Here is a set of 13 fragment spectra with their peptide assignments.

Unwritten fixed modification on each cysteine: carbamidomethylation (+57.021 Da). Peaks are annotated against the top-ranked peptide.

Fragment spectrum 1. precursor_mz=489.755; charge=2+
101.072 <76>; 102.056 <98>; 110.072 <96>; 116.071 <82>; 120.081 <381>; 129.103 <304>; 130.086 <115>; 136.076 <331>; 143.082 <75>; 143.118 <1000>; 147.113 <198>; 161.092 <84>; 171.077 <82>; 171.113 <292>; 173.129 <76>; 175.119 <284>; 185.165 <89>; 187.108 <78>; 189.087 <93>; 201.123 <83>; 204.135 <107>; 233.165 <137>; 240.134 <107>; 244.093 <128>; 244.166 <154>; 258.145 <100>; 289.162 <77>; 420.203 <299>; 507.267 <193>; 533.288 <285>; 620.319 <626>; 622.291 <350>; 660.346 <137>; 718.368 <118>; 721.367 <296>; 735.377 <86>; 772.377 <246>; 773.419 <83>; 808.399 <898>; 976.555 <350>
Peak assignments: 175.12 (y1 +R) | 289.16 (y2 +N) | 420.20 (y3 +M) | 533.29 (y4 +I) | 620.32 (y5 +S) | 721.37 (y6 +T) | 808.40 (y7 +S) | 171.11 (b2 +GL) | 258.15 (b3 +S) | 240.13 (b3-H2O) | 143.12 (a2) | 161.09 (internal ST-CO) | 171.08 (internal ST-H2O) | 173.13 (internal LS-CO) | 189.09 (internal ST) | 201.12 (internal LS)
Ranked matches: {"GLSTSIMNR": "confident"}
Theoretical neutral mass: 977.4964 Da
Cleavages seen: 7 of 8
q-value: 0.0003
Residues the ladder does not order: G1-L2

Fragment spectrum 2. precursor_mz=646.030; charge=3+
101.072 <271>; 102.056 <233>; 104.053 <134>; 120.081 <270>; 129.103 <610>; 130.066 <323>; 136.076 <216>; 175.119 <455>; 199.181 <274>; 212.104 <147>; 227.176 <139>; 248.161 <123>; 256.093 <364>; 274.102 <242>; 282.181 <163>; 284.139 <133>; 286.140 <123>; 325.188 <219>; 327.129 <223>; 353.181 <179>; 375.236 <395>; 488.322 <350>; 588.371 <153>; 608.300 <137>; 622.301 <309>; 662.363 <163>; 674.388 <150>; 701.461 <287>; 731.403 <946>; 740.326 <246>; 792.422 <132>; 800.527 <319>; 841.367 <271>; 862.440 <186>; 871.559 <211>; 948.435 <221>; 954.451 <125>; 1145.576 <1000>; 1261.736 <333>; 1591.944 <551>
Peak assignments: 248.16 (y2 +TK) | 588.37 (y5 +LQV) | 701.46 (y6 +L) | 800.53 (y7 +V) | 871.56 (y8 +A) | 1591.94 (y15) | 274.10 (b3 +DGT) | 129.10 (y1-H2O) | 256.09 (b3-H2O) | 327.13 (b4-H2O) | 325.19 (internal PNI) | 608.30 (internal PPTTPN) | 101.07 (immonium Q)
Ranked matches: {"DGTAPPTTPNIAVLLQVTK": "fairly confident"}
Theoretical neutral mass: 1935.0677 Da
Cleavages seen: 7 of 18
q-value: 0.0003
Residues the ladder does not order: D1-T3, P5-I11, L15-V17, T18-K19

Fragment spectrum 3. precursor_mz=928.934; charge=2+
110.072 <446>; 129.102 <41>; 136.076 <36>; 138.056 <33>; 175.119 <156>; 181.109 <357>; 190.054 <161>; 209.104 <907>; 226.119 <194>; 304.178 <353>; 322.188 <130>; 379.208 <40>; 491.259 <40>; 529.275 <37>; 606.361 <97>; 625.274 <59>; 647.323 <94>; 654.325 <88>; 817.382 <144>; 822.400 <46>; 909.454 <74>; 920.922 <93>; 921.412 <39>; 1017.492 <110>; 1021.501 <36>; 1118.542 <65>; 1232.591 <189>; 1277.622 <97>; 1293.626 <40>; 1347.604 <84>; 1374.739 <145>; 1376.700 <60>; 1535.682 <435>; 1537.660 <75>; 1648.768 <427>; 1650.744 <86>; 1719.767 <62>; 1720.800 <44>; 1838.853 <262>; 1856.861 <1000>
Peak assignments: 175.12 (y1 +R) | 491.26 (y5) | 654.33 (y6 +Y) | 817.38 (y7 +Y) | 1017.49 (y9 +SL) | 1118.54 (y10 +T) | 1232.59 (y11 +N) | 1347.60 (y12 +D) | 1535.68 (y14 +GM) | 1648.77 (y15 +I) | 209.10 (b2 +HA) | 322.19 (b3 +I) | 379.21 (b4 +G) | 625.27 (b6 +MD) | 304.18 (b3-H2O) | 181.11 (a2) | 1856.86 (p) | 110.07 (immonium H) | 136.08 (immonium Y)
Ranked matches: {"HAIGMDNTSLYYSAGTR": "confident"}
Theoretical neutral mass: 1855.8523 Da
Cleavages seen: 11 of 16
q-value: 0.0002
Residues the ladder does not order: H1-A2, S9-L10, S13-T16

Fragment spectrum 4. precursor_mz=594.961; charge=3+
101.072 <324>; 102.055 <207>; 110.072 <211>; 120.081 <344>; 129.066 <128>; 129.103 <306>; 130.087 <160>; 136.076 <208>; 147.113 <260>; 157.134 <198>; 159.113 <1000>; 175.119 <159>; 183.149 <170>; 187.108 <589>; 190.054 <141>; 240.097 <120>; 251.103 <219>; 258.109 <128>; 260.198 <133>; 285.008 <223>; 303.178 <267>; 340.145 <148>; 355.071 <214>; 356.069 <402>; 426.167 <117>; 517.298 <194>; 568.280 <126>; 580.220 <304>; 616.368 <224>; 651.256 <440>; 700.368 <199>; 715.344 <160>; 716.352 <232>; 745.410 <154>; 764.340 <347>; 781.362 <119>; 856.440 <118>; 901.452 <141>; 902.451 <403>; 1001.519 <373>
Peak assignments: 147.11 (y1 +K) | 260.20 (y2 +L) | 517.30 (y4 +EQ) | 616.37 (y5 +V) | 745.41 (y6 +E) | 1001.52 (y8 +QQ) | 129.10 (y1-H2O) | 130.09 (y1-NH3) | 856.44 (y7-NH3) | 580.22 (b5-H2O) | 651.26 (b6-H2O) | 764.34 (b7-H2O) | 102.06 (a1) | 340.15 (internal AMH) | 101.07 (immonium Q) | 110.07 (immonium H)
Ranked matches: {"EEAMHALQQEVEQLK": "fairly confident"}
Theoretical neutral mass: 1781.8618 Da
Cleavages seen: 6 of 14
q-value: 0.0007
Residues the ladder does not order: E1-L7, E12-Q13

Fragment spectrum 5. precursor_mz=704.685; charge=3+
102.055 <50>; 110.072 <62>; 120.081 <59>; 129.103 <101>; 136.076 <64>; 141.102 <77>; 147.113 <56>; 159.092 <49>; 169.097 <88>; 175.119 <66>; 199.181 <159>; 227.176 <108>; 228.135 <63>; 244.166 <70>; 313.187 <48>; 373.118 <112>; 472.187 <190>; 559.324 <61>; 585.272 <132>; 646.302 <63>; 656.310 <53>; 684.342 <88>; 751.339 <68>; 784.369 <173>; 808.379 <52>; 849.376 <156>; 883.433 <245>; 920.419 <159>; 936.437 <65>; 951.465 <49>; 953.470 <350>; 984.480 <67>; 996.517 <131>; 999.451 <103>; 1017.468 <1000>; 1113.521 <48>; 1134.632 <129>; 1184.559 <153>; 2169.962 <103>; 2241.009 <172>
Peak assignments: 147.11 (y1 +K) | 244.17 (y2 +P) | 849.38 (y8) | 920.42 (y9 +A) | 1017.47 (y10 +P) | 228.14 (b3 +VGA) | 784.37 (b8) | 883.43 (b9 +V) | 996.52 (b10 +I) | 953.47 (y10-CH4SO) | 999.45 (y10-H2O) | 129.10 (a2) | 141.10 (internal AP-CO) | 169.10 (internal AP) | 313.19 (internal GAIA) | 373.12 (internal PCD) | 472.19 (internal PCDV) | 585.27 (internal PCDVI) | 684.34 (internal PCDVIV) | 102.06 (immonium E)
Ranked matches: {"VGAIAPCDVIVPAGNTGM(+15.99)EPK": "fairly confident"}
Theoretical neutral mass: 2111.0391 Da
Cleavages seen: 9 of 20
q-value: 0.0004
Residues the ladder does not order: V1-A3, I4-D8, G14-E19

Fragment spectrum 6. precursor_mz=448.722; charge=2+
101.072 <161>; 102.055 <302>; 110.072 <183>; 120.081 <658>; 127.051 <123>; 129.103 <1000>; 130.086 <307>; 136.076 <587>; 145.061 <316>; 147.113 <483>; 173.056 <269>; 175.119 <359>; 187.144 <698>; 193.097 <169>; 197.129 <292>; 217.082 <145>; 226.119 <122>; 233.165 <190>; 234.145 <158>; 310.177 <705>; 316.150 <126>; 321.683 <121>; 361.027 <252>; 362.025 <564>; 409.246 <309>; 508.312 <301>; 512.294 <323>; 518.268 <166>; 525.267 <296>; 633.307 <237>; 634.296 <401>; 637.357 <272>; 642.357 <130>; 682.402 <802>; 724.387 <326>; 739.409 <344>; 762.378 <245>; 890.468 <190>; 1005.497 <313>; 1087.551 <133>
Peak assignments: 147.11 (y1 +K) | 310.18 (y2 +Y) | 409.25 (y3 +V) | 508.31 (y4 +V) | 637.36 (y5 +E) | 724.39 (y6 +S) | 173.06 (b2 +DG) | 129.10 (y1-H2O) | 130.09 (y1-NH3) | 145.06 (a2) | 316.15 (internal SEV) | 102.06 (immonium E) | 136.08 (immonium Y)
Ranked matches: {"DGSEVVYK": "confident"}
Theoretical neutral mass: 895.4287 Da
Cleavages seen: 6 of 7
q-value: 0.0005
Residues the ladder does not order: D1-G2

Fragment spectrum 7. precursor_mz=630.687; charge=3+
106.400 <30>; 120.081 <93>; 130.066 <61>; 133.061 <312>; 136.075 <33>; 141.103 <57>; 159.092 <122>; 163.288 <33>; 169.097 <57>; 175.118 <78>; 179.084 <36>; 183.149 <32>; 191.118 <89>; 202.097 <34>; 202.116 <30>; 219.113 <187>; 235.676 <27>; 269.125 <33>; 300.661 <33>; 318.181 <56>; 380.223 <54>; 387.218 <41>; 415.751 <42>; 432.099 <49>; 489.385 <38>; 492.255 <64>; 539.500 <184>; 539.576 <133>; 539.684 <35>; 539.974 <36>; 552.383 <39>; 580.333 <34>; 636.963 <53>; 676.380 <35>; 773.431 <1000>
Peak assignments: 175.12 (y1 +R) | 492.26 (y4 +VMS) | 676.38 (y6 +AL) | 773.43 (y7 +P) | 387.22 (y7^2+) | 219.11 (b2 +FA) | 318.18 (b3 +V) | 191.12 (a2) | 141.10 (internal PA-CO) | 169.10 (internal PA) | 120.08 (immonium F)
Ranked matches: {"FAVVSALAASSLPALVMSR": "fairly confident"}
Theoretical neutral mass: 1889.0445 Da
Cleavages seen: 6 of 18
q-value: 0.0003
Residues the ladder does not order: F1-A2, V4-L12, A14-L15, V16-S18

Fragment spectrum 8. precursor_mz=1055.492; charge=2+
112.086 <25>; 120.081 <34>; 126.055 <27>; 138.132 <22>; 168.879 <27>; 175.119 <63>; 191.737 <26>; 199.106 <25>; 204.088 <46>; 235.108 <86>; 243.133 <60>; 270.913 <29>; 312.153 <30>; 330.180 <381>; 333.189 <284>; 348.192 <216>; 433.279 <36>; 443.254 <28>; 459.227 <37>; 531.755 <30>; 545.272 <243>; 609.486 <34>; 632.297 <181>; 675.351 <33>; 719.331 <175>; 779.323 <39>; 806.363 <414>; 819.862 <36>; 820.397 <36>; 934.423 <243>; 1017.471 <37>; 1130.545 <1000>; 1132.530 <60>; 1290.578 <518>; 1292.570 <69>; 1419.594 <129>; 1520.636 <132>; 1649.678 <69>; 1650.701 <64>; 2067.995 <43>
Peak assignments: 175.12 (y1 +R) | 333.19 (y3 +GT) | 545.27 (y5 +PD) | 632.30 (y6 +S) | 719.33 (y7 +S) | 806.36 (y8 +S) | 934.42 (y9 +Q) | 1130.55 (y11 +PV) | 1290.58 (y12 +C) | 1419.59 (y13 +E) | 235.11 (b2 +FS) | 348.19 (b3 +I) | 820.40 (b7) | 330.18 (b3-H2O) | 243.13 (internal IE) | 112.09 (immonium R-NH3) | 120.08 (immonium F)
Ranked matches: {"FSIIETECPVQSSSPDGTR": "confident"}
Theoretical neutral mass: 2108.9684 Da
Cleavages seen: 12 of 18
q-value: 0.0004
Residues the ladder does not order: F1-S2, I4-T6, P9-V10, P15-D16, G17-T18

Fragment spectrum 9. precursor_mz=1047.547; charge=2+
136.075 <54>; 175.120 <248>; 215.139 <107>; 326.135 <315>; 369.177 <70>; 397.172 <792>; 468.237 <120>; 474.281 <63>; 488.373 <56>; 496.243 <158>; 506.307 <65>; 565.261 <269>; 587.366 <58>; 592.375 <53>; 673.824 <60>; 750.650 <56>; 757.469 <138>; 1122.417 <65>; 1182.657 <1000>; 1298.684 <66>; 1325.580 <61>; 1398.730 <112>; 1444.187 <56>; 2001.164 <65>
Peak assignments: 175.12 (y1 +R) | 474.28 (y3 +WL) | 587.37 (y4 +L) | 757.47 (y6 +AV) | 1182.66 (y11) | 1398.73 (y13 +TD) | 326.14 (b3 +(-17.03)-QDV) | 397.17 (b4 +A) | 496.24 (b5 +V) | 565.26 (b6-H2O) | 369.18 (a4) | 215.14 (internal LT)
Ranked matches: {"(-17.03)-QDVAVSLTDPAAADAVLWLR": "fairly confident"}
Theoretical neutral mass: 2093.0793 Da
Cleavages seen: 9 of 19
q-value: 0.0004
Residues the ladder does not order: Q1-V3, S6-L7, T8-D9, P10-D14, A15-V16, W18-L19

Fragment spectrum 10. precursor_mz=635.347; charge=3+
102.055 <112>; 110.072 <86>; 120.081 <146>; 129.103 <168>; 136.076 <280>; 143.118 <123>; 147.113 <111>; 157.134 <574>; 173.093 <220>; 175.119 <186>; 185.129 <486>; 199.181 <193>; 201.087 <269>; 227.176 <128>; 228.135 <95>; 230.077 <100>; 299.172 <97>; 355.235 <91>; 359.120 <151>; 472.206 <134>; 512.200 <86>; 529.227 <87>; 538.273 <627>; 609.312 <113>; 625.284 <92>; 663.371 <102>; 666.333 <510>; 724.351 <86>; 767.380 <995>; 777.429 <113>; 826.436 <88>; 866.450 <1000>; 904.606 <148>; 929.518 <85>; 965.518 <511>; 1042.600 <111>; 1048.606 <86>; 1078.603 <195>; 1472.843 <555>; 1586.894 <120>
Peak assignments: 175.12 (y1 +R) | 538.27 (y4 +PHE) | 609.31 (y5 +A) | 666.33 (y6 +G) | 767.38 (y7 +T) | 866.45 (y8 +V) | 965.52 (y9 +V) | 1078.60 (y10 +L) | 185.13 (b2 +AL) | 355.24 (b4 +IG) | 826.44 (b8) | 157.13 (a2) | 199.18 (internal LI-CO) | 227.18 (internal LI) | 230.08 (internal DN) | 359.12 (internal DNE) | 472.21 (internal IDNE) | 102.06 (immonium E) | 110.07 (immonium H)
Ranked matches: {"ALIGIDNELVVTGAPHER": "confident"}
Theoretical neutral mass: 1903.0163 Da
Cleavages seen: 10 of 17
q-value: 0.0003
Residues the ladder does not order: A1-L2, I3-G4, I5-E8, P15-E17

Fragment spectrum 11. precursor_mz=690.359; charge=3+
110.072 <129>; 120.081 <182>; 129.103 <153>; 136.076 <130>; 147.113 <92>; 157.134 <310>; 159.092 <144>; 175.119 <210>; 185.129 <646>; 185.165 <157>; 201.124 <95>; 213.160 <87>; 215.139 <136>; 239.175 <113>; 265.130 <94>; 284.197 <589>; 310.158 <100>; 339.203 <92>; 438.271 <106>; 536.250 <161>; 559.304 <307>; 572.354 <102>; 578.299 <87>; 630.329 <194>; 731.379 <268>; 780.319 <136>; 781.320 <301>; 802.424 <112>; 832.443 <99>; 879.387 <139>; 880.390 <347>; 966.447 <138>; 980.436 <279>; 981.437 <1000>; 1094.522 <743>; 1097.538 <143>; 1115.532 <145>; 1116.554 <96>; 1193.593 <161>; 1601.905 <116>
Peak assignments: 175.12 (y1 +R) | 559.30 (y5) | 630.33 (y6 +A) | 731.38 (y7 +T) | 802.42 (y8 +A) | 1115.53 (y11 +PDT) | 1097.54 (y11-H2O) | 339.20 (b4-H2O) | 438.27 (b5-H2O)
Ranked matches: {"AALTVVGDNLPDTATAGNVNR": "fairly confident"}
Theoretical neutral mass: 2068.0549 Da
Cleavages seen: 6 of 20
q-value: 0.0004
Residues the ladder does not order: A1-L10, P11-T13, G17-N20

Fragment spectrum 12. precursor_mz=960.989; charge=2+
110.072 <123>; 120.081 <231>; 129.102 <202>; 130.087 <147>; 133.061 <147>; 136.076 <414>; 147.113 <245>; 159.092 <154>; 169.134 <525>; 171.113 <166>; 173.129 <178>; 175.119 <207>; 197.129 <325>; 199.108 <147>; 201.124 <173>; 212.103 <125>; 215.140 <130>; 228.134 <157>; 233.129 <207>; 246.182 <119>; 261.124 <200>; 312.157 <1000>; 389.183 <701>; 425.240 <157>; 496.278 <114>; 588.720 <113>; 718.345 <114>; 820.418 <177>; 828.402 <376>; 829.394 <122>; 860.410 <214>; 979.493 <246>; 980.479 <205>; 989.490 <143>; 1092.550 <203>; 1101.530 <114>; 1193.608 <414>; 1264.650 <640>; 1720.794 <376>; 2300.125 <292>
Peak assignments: 147.11 (y1 +K) | 246.18 (y2 +V) | 979.49 (y8) | 1092.55 (y9 +L) | 1193.61 (y10 +T) | 1264.65 (y11 +A) | 129.10 (y1-H2O) | 130.09 (y1-NH3) | 312.16 (internal PVD) | 425.24 (internal PVDI) | 496.28 (internal PVDIA) | 136.08 (immonium Y)
Ranked matches: {"MTPVDIATLNQYNDVVK": "fairly confident"}
Theoretical neutral mass: 1919.9663 Da
Cleavages seen: 6 of 16
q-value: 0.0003
Residues the ladder does not order: M1-I6, N10-V15

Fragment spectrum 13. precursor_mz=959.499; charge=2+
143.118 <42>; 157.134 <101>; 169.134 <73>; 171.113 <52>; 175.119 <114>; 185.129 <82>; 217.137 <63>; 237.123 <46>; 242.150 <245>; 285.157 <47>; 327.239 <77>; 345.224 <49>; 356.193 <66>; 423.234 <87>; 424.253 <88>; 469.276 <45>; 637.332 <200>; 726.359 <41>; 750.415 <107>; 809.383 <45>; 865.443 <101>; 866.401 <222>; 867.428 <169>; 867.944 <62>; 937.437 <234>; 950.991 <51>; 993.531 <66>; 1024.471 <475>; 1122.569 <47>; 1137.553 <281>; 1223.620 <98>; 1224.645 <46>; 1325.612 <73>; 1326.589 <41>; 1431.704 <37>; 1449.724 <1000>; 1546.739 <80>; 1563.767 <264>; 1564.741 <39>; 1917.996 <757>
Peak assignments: 175.12 (y1 +R) | 345.22 (y3 +AV) | 637.33 (y5 +YE) | 750.42 (y6 +I) | 865.44 (y7 +D) | 993.53 (y8 +K) | 1122.57 (y9 +E) | 1223.62 (y10 +T) | 1449.72 (y12 +PE) | 1563.77 (y13 +N) | 867.43 (y15^2+ +GL) | 185.13 (b2 +AI) | 242.15 (b3 +G) | 469.28 (b5 +LN) | 1431.70 (y12-H2O) | 1546.74 (y13-NH3) | 157.13 (a2) | 950.99 (p-NH3^2+) | 1918.00 (p) | 143.12 (internal IG-CO) | 171.11 (internal IG) | 285.16 (internal GLN)
Ranked matches: {"AIGLNPETEKDIYEAVR": "confident"}
Theoretical neutral mass: 1916.9844 Da
Cleavages seen: 12 of 16
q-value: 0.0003
Residues the ladder does not order: A1-I2, P6-E7, Y13-E14, A15-V16

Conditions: Sample: Trypanosoma brucei. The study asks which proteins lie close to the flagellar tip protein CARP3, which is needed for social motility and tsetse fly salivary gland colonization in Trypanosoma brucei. Proteolytic enzyme: trypsin. Analysis was carried out on Q Exactive. Processing: isotope clusters collapsed and converted to charge 1; other peaks left as measured.